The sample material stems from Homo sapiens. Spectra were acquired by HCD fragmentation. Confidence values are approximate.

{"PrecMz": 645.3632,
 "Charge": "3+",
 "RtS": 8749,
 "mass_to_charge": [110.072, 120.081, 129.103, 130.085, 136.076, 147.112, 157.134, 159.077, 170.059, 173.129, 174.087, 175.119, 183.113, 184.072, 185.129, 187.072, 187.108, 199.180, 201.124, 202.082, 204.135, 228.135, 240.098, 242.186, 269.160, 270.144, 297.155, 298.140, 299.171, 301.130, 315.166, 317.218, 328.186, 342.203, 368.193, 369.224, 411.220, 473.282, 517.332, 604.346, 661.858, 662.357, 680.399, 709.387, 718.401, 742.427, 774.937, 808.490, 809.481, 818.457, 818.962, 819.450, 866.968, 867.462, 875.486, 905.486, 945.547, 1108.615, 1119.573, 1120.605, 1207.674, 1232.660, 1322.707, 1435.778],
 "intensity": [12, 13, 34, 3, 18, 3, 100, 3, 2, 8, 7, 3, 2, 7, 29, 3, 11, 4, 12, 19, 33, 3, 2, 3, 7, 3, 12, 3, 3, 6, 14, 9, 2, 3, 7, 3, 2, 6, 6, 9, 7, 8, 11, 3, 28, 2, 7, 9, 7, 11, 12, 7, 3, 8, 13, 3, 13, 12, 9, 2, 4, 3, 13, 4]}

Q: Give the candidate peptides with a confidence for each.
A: ALNSIIDVYHKYSLIKG (confidence 99%)

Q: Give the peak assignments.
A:
y2: 204.135
y3: 317.218
y5: 517.332
y6: 680.399
y7: 808.490
y8: 945.547
y8(2+): 473.282
y9: 1108.615
y10: 1207.674
y10(2+): 604.346
y11: 1322.707
y11(2+): 661.858
y12: 1435.778
y12(2+): 718.401
y13(2+): 774.937
y14(2+): 818.457
y15(2+): 875.486
b2: 185.129
b3: 299.171
b12(2+): 709.387
y2-NH3: 187.108
y15-NH3(2+): 866.968
b4-H2O: 368.193
a2: 157.134
internal-SI-CO: 173.129
internal-NS-CO: 174.087
internal-SI-H2O: 183.113
internal-NS-H2O: 184.072
internal-SI: 201.124
internal-NS: 202.082
internal-LN: 228.135
internal-IK: 242.186
internal-LNS-H2O: 297.155
internal-YH: 301.130
internal-LNS: 315.166
internal-IDV: 328.186
internal-IID: 342.203
imm. H: 110.072
imm. Y: 136.076
y11(2+) isotope: 662.357
y14(2+) isotope: 818.962

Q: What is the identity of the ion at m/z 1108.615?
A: The ion y9 gives the peak at m/z 1108.615; it corresponds to the last 9 residues (YHKYSLIKG), charge 1+.

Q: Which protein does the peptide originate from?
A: Protein S100-A8 (S100A8, P05109), residues 8 to 24.